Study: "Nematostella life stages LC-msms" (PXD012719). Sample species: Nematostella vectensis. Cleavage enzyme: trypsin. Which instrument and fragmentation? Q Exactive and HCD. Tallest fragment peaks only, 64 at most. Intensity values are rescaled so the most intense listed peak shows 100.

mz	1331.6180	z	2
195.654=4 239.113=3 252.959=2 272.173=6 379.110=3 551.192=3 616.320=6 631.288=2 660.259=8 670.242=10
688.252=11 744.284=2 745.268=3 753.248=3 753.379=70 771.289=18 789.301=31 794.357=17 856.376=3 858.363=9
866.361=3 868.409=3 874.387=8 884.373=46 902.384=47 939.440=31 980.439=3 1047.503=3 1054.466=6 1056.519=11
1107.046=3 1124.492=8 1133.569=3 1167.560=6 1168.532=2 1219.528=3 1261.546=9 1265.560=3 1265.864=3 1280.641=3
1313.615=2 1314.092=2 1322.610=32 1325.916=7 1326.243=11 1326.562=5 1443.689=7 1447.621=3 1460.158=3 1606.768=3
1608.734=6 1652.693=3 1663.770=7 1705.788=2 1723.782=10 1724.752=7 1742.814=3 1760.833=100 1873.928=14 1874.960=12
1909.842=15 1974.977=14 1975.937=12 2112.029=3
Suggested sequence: SC(+57.02)MATHTLPGYYLLDADHGTWPR
Est. probability: 99%
Could also be: none found
Calculated mass: 2661.2104 Da
Mass error: +4.1 ppm
Explained intensity: 79%
Bonds covered: 17 of 22
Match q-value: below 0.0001
Protein: 3-keto-disaccharide hydrolase domain-containing protein (NEMVEDRAFT_v1g246689, A7SQ30)
Neutral mass: 2661.221 Da
Residues whose order the peaks leave open: S1-M3, G19-W21, P22-R23
Ions assigned: y15 = 1760.833; y6 = 753.379; b8 = 902.384; b8-H2O = 884.373; parent-H2O²⁺ = 1322.610; b7 = 789.301; y8 = 939.440; b7-H2O = 771.289; b17 = 1909.842; y16 = 1873.928; y17 = 1974.977; b6 = 688.252; y18²⁺ = 1056.519; b6-H2O = 670.242; b15 = 1723.782; a8 = 874.387; a6 = 660.259; y14 = 1663.770; y12 = 1443.689; y2 = 272.173; y9 = 1054.466; y10 = 1167.560; y5 = 616.320; b14 = 1608.734; y18-H2O²⁺ = 1047.503; y11 = 1280.641; b11 = 1219.528; b5 = 551.192; int. TH = 239.113; y19²⁺ = 1107.046; b3 = 379.110; y7 = 868.409; y13 = 1606.768; y15-H2O = 1742.814; y20-H2O²⁺ = 1133.569; y18 = 2112.029; b15-H2O = 1705.788